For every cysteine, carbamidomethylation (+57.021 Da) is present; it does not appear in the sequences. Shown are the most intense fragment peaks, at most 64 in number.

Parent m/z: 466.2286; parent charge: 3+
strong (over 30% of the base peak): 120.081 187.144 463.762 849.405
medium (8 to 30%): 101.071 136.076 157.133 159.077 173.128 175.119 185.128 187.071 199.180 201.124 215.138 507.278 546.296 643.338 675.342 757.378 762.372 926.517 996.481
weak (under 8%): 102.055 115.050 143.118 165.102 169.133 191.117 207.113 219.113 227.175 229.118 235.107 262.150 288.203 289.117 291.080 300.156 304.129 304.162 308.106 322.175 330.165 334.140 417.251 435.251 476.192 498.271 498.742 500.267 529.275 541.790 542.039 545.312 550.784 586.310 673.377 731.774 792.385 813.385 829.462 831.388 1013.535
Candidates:
  TLDAFSSEK[GG]ER (99%)
Modifications: a diglycine remnant of ubiquitin on K9
Molecular formula: C58H93N17O23
Precursor mass error: +0.7 ppm
Intensity explained: 61%
Source protein: Serine/threonine-protein phosphatase CPPED1 (Cpped1, Q8BFS6)
Residues: 17-27
Organism: Mus musculus
Observed mass: 1395.664 Da
Ion assignments:
* 175.119 = y1
* 304.162 = y2
* 546.296 = y3
* 675.342 = y4
* 762.372 = y5
* 849.405 = y6
* 996.481 = y7
* 498.742 = y7^2
* 215.138 = b2
* 330.165 = b3
* 529.275 = y3-NH3
* 831.388 = y6-H2O
* 187.144 = a2
* 159.077 = internal DA-CO
* 187.071 = internal DA
* 191.117 = internal AF-CO
* 201.124 = internal LD-CO
* 207.113 = internal FS-CO
* 219.113 = internal AF
* 229.118 = internal LD
* 235.107 = internal FS
* 300.156 = internal LDA
* 334.140 = internal DAF
* 102.055 = imm E
* 120.081 = imm F

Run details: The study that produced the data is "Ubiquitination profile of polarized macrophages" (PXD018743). organism=Mus musculus. Experimental condition: material: macrophages; treatment: lipopolysaccharide; extract: K-ε-GG ubiquitin remnant peptide enrichment. Digested with trypsin. These are HCD spectra acquired on Q Exactive.